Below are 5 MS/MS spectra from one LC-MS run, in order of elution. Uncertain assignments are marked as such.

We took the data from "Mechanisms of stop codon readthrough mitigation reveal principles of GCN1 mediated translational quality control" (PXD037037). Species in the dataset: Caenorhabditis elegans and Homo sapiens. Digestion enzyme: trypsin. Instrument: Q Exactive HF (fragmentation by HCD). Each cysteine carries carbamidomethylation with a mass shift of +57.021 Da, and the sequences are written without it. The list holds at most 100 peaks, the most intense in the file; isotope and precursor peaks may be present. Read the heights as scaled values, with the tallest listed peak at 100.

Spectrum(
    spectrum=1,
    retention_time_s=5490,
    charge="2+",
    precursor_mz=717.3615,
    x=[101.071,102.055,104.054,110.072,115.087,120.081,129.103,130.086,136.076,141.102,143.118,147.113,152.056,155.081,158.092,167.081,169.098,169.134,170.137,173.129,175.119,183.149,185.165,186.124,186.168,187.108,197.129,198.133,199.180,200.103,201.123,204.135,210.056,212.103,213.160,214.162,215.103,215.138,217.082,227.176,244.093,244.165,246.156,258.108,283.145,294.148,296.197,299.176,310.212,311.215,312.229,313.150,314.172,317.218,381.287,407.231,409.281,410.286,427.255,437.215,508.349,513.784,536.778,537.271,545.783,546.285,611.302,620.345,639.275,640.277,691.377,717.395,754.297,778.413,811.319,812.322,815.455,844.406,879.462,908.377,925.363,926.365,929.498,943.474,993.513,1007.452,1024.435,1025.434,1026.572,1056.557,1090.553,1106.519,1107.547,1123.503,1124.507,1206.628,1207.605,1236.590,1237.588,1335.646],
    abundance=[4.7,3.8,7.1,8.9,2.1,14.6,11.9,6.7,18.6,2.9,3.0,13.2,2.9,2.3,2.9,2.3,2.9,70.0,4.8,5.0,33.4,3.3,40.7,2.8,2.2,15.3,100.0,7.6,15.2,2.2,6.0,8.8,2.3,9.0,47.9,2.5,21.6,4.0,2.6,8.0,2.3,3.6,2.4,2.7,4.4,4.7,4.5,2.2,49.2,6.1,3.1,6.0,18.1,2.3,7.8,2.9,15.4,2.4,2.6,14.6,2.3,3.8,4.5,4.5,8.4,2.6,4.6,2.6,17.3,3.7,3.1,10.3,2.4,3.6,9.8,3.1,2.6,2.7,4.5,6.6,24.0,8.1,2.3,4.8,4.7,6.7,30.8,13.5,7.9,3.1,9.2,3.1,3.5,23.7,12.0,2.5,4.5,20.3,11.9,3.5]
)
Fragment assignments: y1 (175.119) | y3 (437.215) | y5 (639.275) | y6 (754.297) | y7 (811.319) | y8 (925.363) | y9 (1024.435) | y10 (1123.503) | y11 (1236.590) | y12 (1335.646) | b2 (197.129) | b3 (310.212) | b4 (409.281) | b5 (508.349) | y1-NH3 (158.092) | a2 (169.134) | a4 (381.287) | VI-CO internal (185.165) | VI internal (213.160) | VIV internal (312.229) | immonium F (120.081) | a2 isotope (170.137) | VI-CO internal isotope (186.168) | b2 isotope (198.133) | VI internal isotope (214.162) | b3 isotope (311.215) | b4 isotope (410.286) | y5 isotope (640.277) | y7 isotope (812.322) | y8 isotope (926.365) | y9 isotope (1025.434) | y10 isotope (1124.507) | y11 isotope (1237.588)
ID: PVIVVNGDSDFDR as its M+1 isotope, 0.99
Formula: C62H97N17O22
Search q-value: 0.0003
Source protein: Thioredoxin domain-containing protein (CELE_Y55F3AR.2, Q9N357)
Location: 2-14
Observed mass: 1432.708 Da (M+1 peak)
Order not shown by the fragments: S9-D10, F11-D12

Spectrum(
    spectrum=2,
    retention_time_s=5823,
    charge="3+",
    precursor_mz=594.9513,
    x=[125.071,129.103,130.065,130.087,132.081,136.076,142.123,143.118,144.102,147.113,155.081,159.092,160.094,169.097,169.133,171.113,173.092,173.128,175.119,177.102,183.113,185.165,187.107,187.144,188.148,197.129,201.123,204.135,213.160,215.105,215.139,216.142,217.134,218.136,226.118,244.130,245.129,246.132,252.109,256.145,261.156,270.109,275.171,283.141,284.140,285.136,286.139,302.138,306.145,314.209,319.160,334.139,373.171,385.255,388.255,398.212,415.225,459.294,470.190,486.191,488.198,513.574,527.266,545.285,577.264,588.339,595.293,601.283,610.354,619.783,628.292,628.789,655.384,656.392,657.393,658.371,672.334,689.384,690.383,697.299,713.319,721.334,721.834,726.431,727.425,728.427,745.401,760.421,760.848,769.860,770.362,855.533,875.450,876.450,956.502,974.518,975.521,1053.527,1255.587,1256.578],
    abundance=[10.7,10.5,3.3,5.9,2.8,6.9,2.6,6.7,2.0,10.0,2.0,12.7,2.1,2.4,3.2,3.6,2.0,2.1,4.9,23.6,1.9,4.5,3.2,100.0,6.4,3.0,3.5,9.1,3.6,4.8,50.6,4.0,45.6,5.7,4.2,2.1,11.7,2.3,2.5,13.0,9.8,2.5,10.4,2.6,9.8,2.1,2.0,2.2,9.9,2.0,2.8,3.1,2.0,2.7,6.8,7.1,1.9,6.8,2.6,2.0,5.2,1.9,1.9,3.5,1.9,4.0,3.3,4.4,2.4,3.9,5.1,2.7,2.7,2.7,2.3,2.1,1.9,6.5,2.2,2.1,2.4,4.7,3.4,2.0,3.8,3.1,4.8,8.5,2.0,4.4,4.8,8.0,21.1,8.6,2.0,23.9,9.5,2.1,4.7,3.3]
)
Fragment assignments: y1 (147.113) | y2 (261.156) | y3 (398.212) | y4 (545.285) | y5 (658.371) | y6 (745.401) | y9 (1053.527) | y9++ (527.266) | y11 (1255.587) | y11++ (628.292) | y12++ (721.334) | y13++ (769.860) | y13+++ (513.574) | b2 (245.129) | b11++ (619.783) | y1-H2O (129.103) | y1-NH3 (130.087) | y2-NH3 (244.130) | y13-H2O++ (760.848) | a2 (217.134) | immonium W (159.092) | immonium W isotope (160.094) | a2 isotope (218.136) | b2 isotope (246.132) | y11++ isotope (628.789) | y12++ isotope (721.834) | y13++ isotope (770.362)
ID: PFPWSDGNHSLFHNK, 0.99
Formula: C83H111N23O22
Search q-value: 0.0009
Source protein: Cytochrome c oxidase subunit 6A, mitochondrial (cox-6A, Q20779)
Location: 97-111
Observed mass: 1781.832 Da
Order not shown by the fragments: P1-F2, S5-D6, G7-H9

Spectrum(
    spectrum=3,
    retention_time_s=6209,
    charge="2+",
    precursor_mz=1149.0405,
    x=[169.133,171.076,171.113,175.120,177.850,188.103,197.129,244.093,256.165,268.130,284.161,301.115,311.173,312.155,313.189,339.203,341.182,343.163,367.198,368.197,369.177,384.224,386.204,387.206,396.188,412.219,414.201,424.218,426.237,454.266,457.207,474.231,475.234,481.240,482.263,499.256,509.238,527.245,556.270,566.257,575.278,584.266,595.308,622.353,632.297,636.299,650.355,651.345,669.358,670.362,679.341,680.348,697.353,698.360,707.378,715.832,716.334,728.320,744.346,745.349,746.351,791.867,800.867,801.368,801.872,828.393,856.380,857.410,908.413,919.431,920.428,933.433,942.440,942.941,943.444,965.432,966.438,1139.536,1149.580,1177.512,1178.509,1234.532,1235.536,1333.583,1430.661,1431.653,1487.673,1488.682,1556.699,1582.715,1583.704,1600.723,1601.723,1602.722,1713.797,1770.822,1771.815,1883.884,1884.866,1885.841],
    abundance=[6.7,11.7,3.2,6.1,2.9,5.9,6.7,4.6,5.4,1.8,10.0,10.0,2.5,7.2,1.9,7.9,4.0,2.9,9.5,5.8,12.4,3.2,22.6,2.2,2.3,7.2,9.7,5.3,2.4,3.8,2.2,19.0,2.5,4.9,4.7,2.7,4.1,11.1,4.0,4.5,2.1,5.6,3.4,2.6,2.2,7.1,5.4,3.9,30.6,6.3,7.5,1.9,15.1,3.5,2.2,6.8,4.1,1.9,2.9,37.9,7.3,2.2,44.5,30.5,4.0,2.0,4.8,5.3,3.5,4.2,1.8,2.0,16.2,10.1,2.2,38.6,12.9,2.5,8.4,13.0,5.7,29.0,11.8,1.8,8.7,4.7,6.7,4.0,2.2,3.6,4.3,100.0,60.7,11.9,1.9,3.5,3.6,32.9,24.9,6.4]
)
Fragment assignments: y1 (175.120) | y4 (474.231) | y5 (575.278) | y6 (632.297) | y7 (745.349) | y8 (908.413) | y9 (965.432) | y11 (1177.512) | y12 (1234.532) | y13 (1333.583) | y14 (1430.661) | y14++ (715.832) | y15 (1487.673) | y15++ (744.346) | y16 (1600.723) | y16++ (800.867) | y17 (1713.797) | y17++ (857.410) | y18 (1770.822) | y19 (1883.884) | y19++ (942.440) | b3 (244.093) | b4 (301.115) | b5 (414.201) | b6 (527.245) | b7 (584.266) | b8 (697.353) | y4-NH3 (457.207) | y7-NH3 (728.320) | y16-H2O (1582.715) | y16-NH3 (1583.704) | y16-H2O++ (791.867) | y19-H2O++ (933.433) | b5-H2O (396.188) | b6-H2O (509.238) | b7-H2O (566.257) | b8-H2O (679.341) | a5 (386.204) | a7 (556.270) | a8 (669.358) | PV-CO internal (169.133) | P[+15.9949]G internal (171.076) | GL internal (171.113) | PV internal (197.129) | P[+15.9949]GP internal (268.130) | GLP[+15.9949] internal (284.161) | GPVG internal (311.173) | GLP[+15.9949]G internal (341.182) | P[+15.9949]GPV internal (367.198) | VGPD internal (369.177) | P[+15.9949]GPVG internal (424.218) | a5 isotope (387.206) | y4 isotope (475.234) | a8 isotope (670.362) | b8-H2O isotope (680.348) | b8 isotope (698.360) | y14++ isotope (716.334) | y7 isotope (746.351) | y16++ isotope (801.368) | y16++ 2nd isotope (801.872) | y19++ isotope (942.941) | y19++ 2nd isotope (943.444) | y9 isotope (966.438) | y11 isotope (1178.509) | y12 isotope (1235.536) | y14 isotope (1431.653) | y15 isotope (1488.682) | y16 isotope (1601.723) | y16 2nd isotope (1602.722) | y18 isotope (1771.815)
ID: GADGLP[+15.9949]GLP[+15.9949]GPVGPDGYP[+15.9949]GTP[+15.9949]GER, 0.90
Formula: C98H149N27O37
Source protein: Collagen alpha-1(IV) chain (emb-9, P17139)
Location: 746-769
Observed mass: 2296.066 Da
Order not shown by the fragments: G1-D3, P14-D15, P21-E23

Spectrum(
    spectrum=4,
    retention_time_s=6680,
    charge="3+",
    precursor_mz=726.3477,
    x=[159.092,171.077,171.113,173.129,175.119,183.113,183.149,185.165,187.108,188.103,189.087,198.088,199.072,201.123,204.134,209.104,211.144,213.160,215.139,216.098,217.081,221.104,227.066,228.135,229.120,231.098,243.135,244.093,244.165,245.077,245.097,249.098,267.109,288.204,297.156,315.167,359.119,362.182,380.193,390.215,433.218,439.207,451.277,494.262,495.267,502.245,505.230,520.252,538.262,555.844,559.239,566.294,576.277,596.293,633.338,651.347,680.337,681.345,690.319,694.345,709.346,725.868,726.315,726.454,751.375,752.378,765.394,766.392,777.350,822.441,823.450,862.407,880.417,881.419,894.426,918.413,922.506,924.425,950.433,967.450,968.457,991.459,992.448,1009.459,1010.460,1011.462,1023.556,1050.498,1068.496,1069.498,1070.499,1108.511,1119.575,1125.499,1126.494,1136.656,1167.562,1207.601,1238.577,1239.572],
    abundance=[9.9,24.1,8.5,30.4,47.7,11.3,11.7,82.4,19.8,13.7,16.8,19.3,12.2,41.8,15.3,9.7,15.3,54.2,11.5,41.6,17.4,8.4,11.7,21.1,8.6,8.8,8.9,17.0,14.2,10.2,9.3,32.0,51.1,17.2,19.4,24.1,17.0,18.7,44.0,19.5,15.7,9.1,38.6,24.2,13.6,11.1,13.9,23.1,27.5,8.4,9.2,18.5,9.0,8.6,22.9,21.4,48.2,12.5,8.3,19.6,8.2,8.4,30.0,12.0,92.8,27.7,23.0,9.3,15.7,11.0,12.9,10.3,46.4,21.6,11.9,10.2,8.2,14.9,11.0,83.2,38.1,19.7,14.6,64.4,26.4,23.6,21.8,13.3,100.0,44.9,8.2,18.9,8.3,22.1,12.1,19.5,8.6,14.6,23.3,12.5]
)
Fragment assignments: y1 (175.119) | y2 (288.204) | y4 (566.294) | y5 (680.337) | y6 (751.375) | y7 (880.417) | y8 (967.450) | y9 (1068.496) | y10 (1167.562) | b2 (267.109) | b3 (380.193) | b5 (538.262) | b6 (651.347) | b7 (765.394) | b8 (894.426) | b9 (1009.459) | b9++ (505.230) | y7-H2O (862.407) | b2-H2O (249.098) | b3-H2O (362.182) | b4-H2O (433.218) | b5-H2O (520.252) | b6-H2O (633.338) | b8-NH3++ (439.207) | TS-H2O internal (171.077) | SL-CO internal (173.129) | SL-H2O internal (183.113) | TS internal (189.087) | SE-H2O internal (199.072) | SL internal (201.123) | NE-CO internal (216.098) | SE internal (217.081) | ED-H2O internal (227.066) | LN internal (228.135) | NE internal (244.093) | ED internal (245.077) | SLN-H2O internal (297.156) | SLN internal (315.167) | NED internal (359.119) | y5 isotope (681.345) | y6 isotope (752.378) | b7 isotope (766.392) | y7 isotope (881.419) | y8 isotope (968.457) | b9 isotope (1010.460) | b9 2nd isotope (1011.462) | y9 isotope (1069.498) | y9 2nd isotope (1070.499)
ID: EHLASLNEDVTSEANDYLR as its M+1 isotope, 0.99
Formula: C91H142N26O36
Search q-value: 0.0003
Source protein: tRNA endonuclease vms-1 (vms-1, P34511)
Location: 412-430
Observed mass: 2176.021 Da (M+1 peak)
Order not shown by the fragments: E1-H2, A4-S5, D16-Y17

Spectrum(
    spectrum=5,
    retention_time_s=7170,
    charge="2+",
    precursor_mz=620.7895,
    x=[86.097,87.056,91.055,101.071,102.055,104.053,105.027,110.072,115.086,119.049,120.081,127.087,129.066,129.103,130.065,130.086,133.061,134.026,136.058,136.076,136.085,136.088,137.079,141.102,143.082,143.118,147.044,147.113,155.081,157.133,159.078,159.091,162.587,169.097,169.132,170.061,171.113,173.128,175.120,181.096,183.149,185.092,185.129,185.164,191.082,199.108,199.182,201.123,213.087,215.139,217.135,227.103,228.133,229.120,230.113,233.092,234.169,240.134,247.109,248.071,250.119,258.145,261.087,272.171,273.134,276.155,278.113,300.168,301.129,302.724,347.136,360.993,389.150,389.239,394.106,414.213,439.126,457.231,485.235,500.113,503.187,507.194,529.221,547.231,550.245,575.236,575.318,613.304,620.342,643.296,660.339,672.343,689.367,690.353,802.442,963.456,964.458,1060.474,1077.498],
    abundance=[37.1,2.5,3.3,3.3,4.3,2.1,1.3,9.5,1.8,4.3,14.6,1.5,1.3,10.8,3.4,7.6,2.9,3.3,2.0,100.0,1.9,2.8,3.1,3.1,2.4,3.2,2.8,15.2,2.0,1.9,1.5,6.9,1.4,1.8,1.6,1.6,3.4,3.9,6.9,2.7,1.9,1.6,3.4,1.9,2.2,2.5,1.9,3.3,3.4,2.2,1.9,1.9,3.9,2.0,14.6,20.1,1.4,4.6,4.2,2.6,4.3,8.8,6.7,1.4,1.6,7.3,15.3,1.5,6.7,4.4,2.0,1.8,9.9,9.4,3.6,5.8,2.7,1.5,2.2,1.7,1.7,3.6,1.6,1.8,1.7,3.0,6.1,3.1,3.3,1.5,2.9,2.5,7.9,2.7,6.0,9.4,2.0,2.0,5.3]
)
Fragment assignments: y1 (147.113) | y2 (276.155) | y3 (389.239) | y4 (575.318) | y7 (963.456) | y8 (1077.498) | b2 (278.113) | y1-H2O (129.103) | y1-NH3 (130.086) | y2-H2O (258.145) | y8-NH3 (1060.474) | b2-NH3 (261.087) | a2 (250.119) | LN[+0.9840]-CO internal (201.123) | LN[+0.9840] internal (229.120) | WL internal (300.168) | CLN[+0.9840] internal (389.150) | immonium L/I (86.097) | immonium N (87.056) | immonium E (102.055) | immonium Y (136.076) | immonium W (159.091) | immonium Y isotope (137.079) | y7 isotope (964.458)
ID: YNCLN[+0.9840]WLEK, 0.70; alternatively YN[+0.9840]CLNWLEK, 0.20
Observed mass: 1239.564 Da